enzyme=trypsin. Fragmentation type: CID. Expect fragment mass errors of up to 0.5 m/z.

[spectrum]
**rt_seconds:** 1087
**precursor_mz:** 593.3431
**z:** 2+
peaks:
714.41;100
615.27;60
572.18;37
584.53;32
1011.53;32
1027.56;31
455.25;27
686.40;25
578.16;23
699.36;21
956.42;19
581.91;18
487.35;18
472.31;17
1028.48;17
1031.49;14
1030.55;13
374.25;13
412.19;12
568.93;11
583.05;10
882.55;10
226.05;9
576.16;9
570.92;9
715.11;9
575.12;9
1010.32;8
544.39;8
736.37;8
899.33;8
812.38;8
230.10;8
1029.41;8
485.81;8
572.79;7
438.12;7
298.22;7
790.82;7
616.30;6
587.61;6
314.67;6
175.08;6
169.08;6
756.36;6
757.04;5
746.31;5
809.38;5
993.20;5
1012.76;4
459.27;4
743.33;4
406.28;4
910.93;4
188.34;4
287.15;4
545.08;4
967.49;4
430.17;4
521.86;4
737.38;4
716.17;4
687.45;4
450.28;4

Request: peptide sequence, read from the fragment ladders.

The precursor has m/z 593.3431 and charge 2+, which gives a neutral mass of 1184.672 Da.

y series | from C-terminus | start H2O + H+ (19.018):
y1 175.08: +156.06 = R
y? 472.31: +297.23 = possibly C(+57.02) + H (order not shown)
y? 699.36: +227.05 = possibly A + R, or L/I + N, or Q + V (order not shown)
y? 812.38: +113.02 = L/I
Going from the last y ion to the whole peptide (MH+): 373.30 = possibly G + S, after taking off the terminal +229.16 (order not shown)

b ladder (N-terminus first), start = proton (1.007):
b2 374.25: +373.24 = possibly G + S, after taking off the terminal +229.16 (order not shown)
b3 487.35: +113.10 = L/I
b4 544.39: +57.04 = G
b5 615.27: +70.88 = A
b6 714.41: +99.14 = V
b8 882.55: +168.14 = possibly A + P (order not shown)
b9 1011.53: +128.98 = E
Remainder from the last b ion to MH+ minus water: 156.14 = R

Partial sequence: <373.24>LGAV<168.14>ER. Mass does not tell L from I, so L stands for either.

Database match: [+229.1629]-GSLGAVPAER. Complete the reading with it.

373.24: [+229.1629]-GS, 373.216 by calculation
168.14: PA, 168.090 by calculation
Total: 1184.672 Da calculated, 1184.672 Da from the precursor.

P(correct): 0.99
What each peak is: 175.08: y1; 374.25: b2; 450.28: y9++; 455.25: y4-NH3; 459.27: a3; 472.31: y4; 487.35: b3; 544.39: b4; 584.53: parent-H2O++; 615.27: b5; 616.30: b5 iso1; 686.40: a6; 699.36: y7; 714.41: b6; 812.38: y8; 882.55: b8; 1011.53: b9